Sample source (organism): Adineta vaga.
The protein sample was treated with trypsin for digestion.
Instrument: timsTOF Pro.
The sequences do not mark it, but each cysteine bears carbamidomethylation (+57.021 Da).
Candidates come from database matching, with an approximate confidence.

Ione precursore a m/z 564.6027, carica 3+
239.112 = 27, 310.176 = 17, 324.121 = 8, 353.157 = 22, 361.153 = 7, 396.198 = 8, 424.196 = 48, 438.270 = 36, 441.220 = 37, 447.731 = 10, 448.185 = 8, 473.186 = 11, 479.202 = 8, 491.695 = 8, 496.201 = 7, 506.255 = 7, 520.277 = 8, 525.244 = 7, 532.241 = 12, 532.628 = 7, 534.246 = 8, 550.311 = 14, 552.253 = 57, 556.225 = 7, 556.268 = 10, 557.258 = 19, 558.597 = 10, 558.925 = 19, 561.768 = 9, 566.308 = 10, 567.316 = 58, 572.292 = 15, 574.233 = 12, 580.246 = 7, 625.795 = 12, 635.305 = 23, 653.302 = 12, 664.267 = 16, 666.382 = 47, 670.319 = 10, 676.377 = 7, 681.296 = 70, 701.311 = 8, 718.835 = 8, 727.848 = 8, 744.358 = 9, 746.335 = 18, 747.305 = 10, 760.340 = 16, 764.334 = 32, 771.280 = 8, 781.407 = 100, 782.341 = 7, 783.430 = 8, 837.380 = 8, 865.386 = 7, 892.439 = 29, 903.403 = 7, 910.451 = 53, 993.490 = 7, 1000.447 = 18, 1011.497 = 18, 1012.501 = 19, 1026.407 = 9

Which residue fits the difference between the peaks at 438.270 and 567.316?
Between the peaks lies a gap of 129.046, matching glutamate (E), for which the residue mass is 129.043.

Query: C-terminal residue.
Lysine, K.

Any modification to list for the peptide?
Nope.

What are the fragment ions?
{"781.41": "y6", "681.30": "b6", "567.32": "y4", "552.25": "b5", "910.45": "y7", "424.20": "b4", "666.38": "y5", "438.27": "y3", "764.33": "b7-18", "892.44": "y7-18", "239.11": "b2", "353.16": "b3", "558.93": "prec-17^3", "1012.50": "y8 iso1", "1011.50": "y8", "310.18": "y2", "664.27": "b6-17", "653.30": "a6", "625.80": "y10-18^2", "473.19": "int(EDVE)", "670.32": "y11^2", "558.60": "prec-18^3", "561.77": "y9-18^2", "1026.41": "b9", "534.25": "b5-18", "718.84": "y12-17^2", "396.20": "a4", "520.28": "int(VEKY)", "782.34": "b7", "993.49": "y8-18", "506.26": "y8^2"}

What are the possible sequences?
THNAQETEDVEKYK, probability 0.99

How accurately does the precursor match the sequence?
That is an error of +3.8 ppm, since the calculated m/z is 564.6006.

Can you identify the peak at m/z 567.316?
The ion y4 accounts for m/z 567.316: the last 4 residues (EKYK), charge 1+.

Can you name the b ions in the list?
b2, b3, b4, b5, b6, b7 and b9.

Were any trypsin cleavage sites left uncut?
1 left uncut: after K12.